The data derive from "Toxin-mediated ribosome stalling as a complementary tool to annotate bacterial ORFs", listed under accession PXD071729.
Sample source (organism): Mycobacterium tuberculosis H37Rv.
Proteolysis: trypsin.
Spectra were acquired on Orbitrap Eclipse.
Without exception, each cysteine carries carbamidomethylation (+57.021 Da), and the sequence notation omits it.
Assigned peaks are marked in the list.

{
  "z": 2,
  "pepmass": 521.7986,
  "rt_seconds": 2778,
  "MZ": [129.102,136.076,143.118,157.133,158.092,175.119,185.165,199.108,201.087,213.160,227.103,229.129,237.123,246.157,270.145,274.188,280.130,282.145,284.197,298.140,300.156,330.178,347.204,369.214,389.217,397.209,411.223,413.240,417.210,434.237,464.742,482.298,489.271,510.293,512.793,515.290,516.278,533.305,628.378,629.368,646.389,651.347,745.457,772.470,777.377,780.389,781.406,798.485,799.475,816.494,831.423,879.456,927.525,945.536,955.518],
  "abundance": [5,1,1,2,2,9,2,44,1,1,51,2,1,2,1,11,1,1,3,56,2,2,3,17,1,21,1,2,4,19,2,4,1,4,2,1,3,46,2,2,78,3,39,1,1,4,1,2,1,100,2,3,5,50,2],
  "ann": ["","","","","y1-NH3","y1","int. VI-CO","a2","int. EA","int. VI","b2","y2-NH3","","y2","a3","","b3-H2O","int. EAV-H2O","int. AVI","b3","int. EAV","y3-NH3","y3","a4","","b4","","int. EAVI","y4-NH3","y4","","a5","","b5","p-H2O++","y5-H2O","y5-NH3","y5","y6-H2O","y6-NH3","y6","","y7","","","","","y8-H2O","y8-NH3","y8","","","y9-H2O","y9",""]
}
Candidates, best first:
1) PEAVIVSTAR, 99%
Monoisotopic mass: 1041.5819 Da
Precursor mass error: +0.8 ppm
Intensity explained: 93%
Bond coverage: 9 of 9
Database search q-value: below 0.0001
Protein: Probable beta-ketoacyl CoA thiolase FadA3 (fadA3, O53422)
Order taken from the database: none
Probably co-isolated: LAKDEKVEYVDVR/3 at m/z 521.95, with y2 274.188, y3 389.217, y5 651.347, y6 780.389, y7 879.456